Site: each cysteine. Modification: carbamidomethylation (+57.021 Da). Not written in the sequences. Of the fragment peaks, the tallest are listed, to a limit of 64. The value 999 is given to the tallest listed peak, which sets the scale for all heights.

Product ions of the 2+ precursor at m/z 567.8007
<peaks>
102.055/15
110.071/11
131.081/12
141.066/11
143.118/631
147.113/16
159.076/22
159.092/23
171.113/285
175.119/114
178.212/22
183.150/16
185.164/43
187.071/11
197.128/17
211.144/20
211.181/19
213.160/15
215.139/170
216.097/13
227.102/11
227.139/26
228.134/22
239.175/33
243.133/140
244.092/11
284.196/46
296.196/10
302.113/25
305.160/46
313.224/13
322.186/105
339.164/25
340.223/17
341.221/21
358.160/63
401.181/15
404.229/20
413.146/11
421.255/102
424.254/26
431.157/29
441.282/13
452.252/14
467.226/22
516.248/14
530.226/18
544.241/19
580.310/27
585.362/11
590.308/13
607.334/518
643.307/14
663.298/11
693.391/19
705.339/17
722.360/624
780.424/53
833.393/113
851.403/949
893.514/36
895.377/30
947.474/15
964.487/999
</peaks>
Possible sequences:
* AVIEDWVFR: 0.50
* AVLEDWVFR: 0.50
Measured neutral mass: 1133.587 Da
Marked peaks for the leading candidate: 175.119 = y1, 322.186 = y2, 421.255 = y3, 607.334 = y4, 722.360 = y5, 851.403 = y6, 964.487 = y7, 171.113 = b2, 284.196 = b3, 305.160 = y2-NH3, 404.229 = y3-NH3, 590.308 = y4-NH3, 705.339 = y5-NH3, 833.393 = y6-H2O, 143.118 = a2, 185.164 = VI-CO internal, 213.160 = VI internal, 215.139 = IE-CO internal, 243.133 = IE internal, 302.113 = DW internal, 358.160 = IED internal, 401.181 = DWV internal, 413.146 = EDW-H2O internal, 431.157 = EDW internal, 530.226 = EDWV internal, 544.241 = IEDW internal, 102.055 = Imm-E, 159.092 = Imm-W

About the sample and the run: Conditions of this sample: material: cells. Proteolysis was carried out with trypsin. For these measurements the instrument was Orbitrap Fusion Lumos.